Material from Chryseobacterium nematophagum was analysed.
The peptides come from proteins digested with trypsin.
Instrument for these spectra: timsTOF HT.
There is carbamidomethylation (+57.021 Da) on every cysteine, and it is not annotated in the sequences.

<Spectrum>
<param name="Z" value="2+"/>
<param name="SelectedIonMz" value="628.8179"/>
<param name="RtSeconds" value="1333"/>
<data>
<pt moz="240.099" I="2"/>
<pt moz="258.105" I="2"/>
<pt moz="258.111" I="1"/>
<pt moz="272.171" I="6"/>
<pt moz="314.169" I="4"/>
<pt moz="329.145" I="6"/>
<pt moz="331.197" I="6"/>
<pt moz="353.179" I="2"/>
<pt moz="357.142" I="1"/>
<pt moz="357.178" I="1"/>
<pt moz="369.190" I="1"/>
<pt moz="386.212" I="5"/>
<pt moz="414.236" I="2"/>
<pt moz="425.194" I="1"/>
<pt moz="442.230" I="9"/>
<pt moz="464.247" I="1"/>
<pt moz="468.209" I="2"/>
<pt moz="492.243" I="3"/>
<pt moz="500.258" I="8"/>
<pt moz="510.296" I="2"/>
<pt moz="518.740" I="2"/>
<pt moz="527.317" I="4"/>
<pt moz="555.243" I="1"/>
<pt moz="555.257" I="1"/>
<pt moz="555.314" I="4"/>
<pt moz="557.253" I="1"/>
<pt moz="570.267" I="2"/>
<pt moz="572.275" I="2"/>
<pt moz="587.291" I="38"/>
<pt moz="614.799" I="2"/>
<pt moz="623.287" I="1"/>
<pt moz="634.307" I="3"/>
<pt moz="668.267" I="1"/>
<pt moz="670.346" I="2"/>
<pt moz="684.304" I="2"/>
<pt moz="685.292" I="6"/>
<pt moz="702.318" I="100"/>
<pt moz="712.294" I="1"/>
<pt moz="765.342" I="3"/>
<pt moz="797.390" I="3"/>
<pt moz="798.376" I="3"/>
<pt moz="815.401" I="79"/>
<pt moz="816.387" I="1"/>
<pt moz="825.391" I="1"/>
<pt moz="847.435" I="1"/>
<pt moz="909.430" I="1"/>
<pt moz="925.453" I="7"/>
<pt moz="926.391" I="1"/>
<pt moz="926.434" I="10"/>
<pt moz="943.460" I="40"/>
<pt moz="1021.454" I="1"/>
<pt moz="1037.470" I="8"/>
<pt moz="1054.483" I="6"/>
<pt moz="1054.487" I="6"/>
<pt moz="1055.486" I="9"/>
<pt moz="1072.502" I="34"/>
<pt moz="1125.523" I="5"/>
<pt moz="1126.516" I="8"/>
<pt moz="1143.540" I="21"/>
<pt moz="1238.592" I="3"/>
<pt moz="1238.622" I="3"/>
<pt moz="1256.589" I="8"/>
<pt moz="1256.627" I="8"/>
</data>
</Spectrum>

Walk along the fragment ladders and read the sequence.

The 2+ precursor at m/z 628.8179 corresponds to a neutral mass of 1255.621 Da.

y ladder, read from the C-terminal end, beginning with water plus a proton (19.018):
y2 272.171: +253.153 = maybe P + R; order not shown
y3 386.212: +114.041 = N
y4 500.258: +114.046 = N
y5 587.291: +87.033 = S
y6 702.318: +115.027 = D
y7 815.401: +113.083 = L/I
y8 943.460: +128.059 = Q
y9 1072.502: +129.042 = E
y10 1143.540: +71.038 = A
The whole peptide (MH+) lies 113.09 above the last y ion, matching L/I

b series, read from the N-terminus, starting from a proton (1.007):
b(n) 314.169: +313.162 = a stretch of undetermined residues
b(n) 442.230: +128.061 = Q
b(n) 555.314: +113.084 = L/I
b(n) 670.346: +115.032 = D

Result: LAEQLDSNN[253.153 Da], incomplete where a mass is shown. Read L as L or I.

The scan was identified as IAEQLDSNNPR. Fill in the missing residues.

Gap 253.153 -> PR (253.154)
Calculated mass 1255.616 Da; observed 1255.621 Da.

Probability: 99%
Peak identities:
- y2, 272.171
- y3, 386.212
- y4, 500.258
- y5, 587.291
- y6, 702.318
- y7, 815.401
- y8, 943.460
- y9, 1072.502
- y10, 1143.540
- y10^2, 572.275
- b3, 314.169
- b4, 442.230
- b5, 555.314
- b6, 670.346
- y3-NH3, 369.190
- y5-NH3, 570.267
- y6-H2O, 684.304
- y6-NH3, 685.292
- y7-H2O, 797.390
- y7-NH3, 798.376
- y8-H2O, 925.453
- y8-NH3, 926.434
- y9-H2O, 1054.487
- y10-H2O, 1125.523
- y10-NH3, 1126.516
- a4, 414.236
- a5, 527.317
- parent, 1256.627
- EQ-H2O internal, 240.099
- EQ internal, 258.111
- AEQ internal, 329.145
- QLD internal, 357.178